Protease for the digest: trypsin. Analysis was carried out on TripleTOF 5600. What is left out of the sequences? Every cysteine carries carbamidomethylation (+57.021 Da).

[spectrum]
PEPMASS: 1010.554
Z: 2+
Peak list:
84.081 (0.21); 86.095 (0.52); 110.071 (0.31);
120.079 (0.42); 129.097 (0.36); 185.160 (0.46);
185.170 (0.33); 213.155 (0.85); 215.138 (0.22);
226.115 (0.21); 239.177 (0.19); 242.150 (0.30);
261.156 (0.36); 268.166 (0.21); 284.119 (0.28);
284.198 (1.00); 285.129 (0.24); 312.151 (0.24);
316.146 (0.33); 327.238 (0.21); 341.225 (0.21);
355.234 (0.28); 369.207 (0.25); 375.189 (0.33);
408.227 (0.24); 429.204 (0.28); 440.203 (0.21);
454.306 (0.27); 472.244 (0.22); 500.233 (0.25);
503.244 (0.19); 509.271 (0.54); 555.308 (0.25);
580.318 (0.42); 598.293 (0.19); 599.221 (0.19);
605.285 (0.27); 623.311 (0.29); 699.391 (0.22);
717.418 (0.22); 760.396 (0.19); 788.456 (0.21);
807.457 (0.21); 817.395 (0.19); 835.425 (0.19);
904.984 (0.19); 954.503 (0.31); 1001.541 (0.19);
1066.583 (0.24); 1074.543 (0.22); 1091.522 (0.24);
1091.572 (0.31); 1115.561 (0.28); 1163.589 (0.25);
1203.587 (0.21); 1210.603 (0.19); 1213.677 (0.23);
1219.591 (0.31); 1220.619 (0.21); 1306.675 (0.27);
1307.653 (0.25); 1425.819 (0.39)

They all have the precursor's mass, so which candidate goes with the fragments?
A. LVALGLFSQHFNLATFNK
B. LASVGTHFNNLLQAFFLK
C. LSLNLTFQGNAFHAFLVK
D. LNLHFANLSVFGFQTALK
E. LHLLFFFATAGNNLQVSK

LVALGLFSQHFNLATFNK (A). The matched b and y ions number 11 for A, 0 for B, 1 for C, 2 for D and 0 for E.

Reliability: almost certain, 99%
Assigned peaks: 261.156: y2, 408.227: y3, 509.271: y4, 580.318: y5, 954.503: y8, 1091.572: y9, 1306.675: y11, 284.198: b3, 454.306: b5, 1066.583: b10, 1213.677: b11, 1074.543: y9-NH3, 1001.541: precursor-H2O²⁺, 242.150: int ALG, 355.234: int ALGL, 84.081: imm(K-NH3), 86.095: imm(L/I), 110.071: imm(H), 120.079: imm(F)